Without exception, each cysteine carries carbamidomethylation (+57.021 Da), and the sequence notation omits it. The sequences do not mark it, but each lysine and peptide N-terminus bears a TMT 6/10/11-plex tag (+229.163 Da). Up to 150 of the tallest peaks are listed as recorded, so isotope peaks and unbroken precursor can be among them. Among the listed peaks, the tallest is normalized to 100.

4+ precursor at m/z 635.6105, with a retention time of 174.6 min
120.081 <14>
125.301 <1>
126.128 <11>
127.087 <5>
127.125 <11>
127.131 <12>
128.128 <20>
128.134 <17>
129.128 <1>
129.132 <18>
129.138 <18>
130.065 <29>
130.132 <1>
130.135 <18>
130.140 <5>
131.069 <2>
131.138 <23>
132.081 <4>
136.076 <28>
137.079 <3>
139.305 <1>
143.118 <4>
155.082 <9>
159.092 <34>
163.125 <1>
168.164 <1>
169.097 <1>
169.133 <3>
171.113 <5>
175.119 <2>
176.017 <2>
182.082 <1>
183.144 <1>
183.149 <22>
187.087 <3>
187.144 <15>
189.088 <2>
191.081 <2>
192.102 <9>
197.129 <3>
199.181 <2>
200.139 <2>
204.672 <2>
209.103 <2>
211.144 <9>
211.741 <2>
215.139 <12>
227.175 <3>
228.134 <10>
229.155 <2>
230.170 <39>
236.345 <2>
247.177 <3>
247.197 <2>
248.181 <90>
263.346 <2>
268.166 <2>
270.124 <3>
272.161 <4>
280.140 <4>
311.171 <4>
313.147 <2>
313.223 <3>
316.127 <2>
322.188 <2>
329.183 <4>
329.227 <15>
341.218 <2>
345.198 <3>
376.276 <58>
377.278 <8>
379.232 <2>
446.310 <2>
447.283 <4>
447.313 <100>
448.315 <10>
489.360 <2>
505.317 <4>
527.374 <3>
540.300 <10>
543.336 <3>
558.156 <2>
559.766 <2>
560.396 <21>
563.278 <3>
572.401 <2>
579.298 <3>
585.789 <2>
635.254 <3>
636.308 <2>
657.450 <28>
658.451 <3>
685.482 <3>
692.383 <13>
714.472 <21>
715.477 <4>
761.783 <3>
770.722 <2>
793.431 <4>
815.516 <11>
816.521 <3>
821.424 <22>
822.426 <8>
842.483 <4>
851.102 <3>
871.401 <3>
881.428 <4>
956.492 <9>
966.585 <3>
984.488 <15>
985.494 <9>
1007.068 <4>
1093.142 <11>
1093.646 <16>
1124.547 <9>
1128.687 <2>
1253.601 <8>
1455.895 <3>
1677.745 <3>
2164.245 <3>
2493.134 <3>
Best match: ISFDEYWTLIGGITGPIAK
Reliability: near certain, 99%
Modifications: only the fixed ones | Molecular formula: C115[13C]8H189N23[15N]2O32 | Calculated mass: 2538.4140 Da | Error: -0.4 ppm | Matched intensity: 70% | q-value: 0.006 | Protein: Protein S100-A16 (S100A16, Q96FQ6) | Species: Homo sapiens | Observed mass: 2538.413 Da
Peak labels:
120.081  imm. F
126.128  reporter ion
127.087  internal-GP-CO
127.125  reporter ion
127.131  reporter ion
128.128  reporter ion
128.134  reporter ion
129.128  reporter ion
129.132  reporter ion
129.138  reporter ion
130.132  reporter ion
130.135  reporter ion
130.140  reporter ion
131.138  reporter ion
136.076  imm. Y
137.079  imm. Y M+1
143.118  internal-IG-CO
155.082  internal-GP
159.092  imm. W
171.113  internal-IG
183.149  internal-PI-CO
187.144  internal-TL-CO
197.129  internal-TL-H2O
199.181  internal-LI-CO
211.144  internal-PI
215.139  internal-TL
227.175  internal-LI
228.134  internal-IGG
230.170  cleaved tag
268.166  internal-GPI
272.161  internal-GIT
329.183  internal-GGIT
329.227  y4^2
341.218  internal-LIGG
376.276  y1
377.278  y1 M+1
447.313  y2
448.315  y2 M+1
560.396  y3
657.450  y4
658.451  y4 M+1
692.383  b4
714.472  y5
715.477  y5 M+1
793.431  a5
815.516  y6
816.521  y6 M+1
821.424  b5
822.426  b5 M+1
956.492  a6
984.488  b6
985.494  b6 M+1
1253.601  b8-H2O

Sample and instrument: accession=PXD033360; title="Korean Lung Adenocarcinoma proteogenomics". Sample species: Homo sapiens. Conditions of this sample: material: lung tissue; clinical group: never-smoker lung adenocarcinoma without EGFR or ALK alteration; extract: tryptic peptides, high-pH reversed-phase fraction, global proteome; fraction: 24. Proteins were digested with trypsin. Setup: Q Exactive, HCD.